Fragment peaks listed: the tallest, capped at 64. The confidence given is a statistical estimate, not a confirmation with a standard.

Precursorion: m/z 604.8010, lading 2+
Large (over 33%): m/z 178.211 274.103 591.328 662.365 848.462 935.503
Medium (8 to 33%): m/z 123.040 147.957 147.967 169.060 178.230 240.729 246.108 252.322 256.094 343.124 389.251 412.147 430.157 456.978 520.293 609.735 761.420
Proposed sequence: [+42.0106]-SGSSSVAAMK[+114.0429]K
Assignment confidence: moderate, 65%
Also possible: [+42.0106]-SGSSSVAAMKK[+114.0429] (very weak, 30%)
The site of the modification is ambiguous.
Protein's organism: Homo sapiens
Peak annotations (top candidate): 169.060 [b(2)-H2O], 246.108 [a(3)], 256.094 [b(3)-H2O], 274.103 [b(3)], 343.124 [b(4)-H2O], 389.251 [y(2)], 430.157 [b(5)-H2O], 520.293 [y(3)], 591.328 [y(4)], 662.365 [y(5)], 848.462 [y(7)], 935.503 [y(8)]

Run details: Species: Homo sapiens. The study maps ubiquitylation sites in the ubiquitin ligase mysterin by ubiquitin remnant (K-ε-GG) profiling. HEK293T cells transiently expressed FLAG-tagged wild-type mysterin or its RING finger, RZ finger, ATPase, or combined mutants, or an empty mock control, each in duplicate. Recorded for this sample: strain: HEK293T; material: cells; genotype: mysterin ATPase mutant (K2426A/K2775A) overexpression; extract: K-ε-GG ubiquitin remnant peptide enrichment. The peptides result from digestion with trypsin. Precursors were fragmented using HCD; instrument: Orbitrap Fusion Lumos.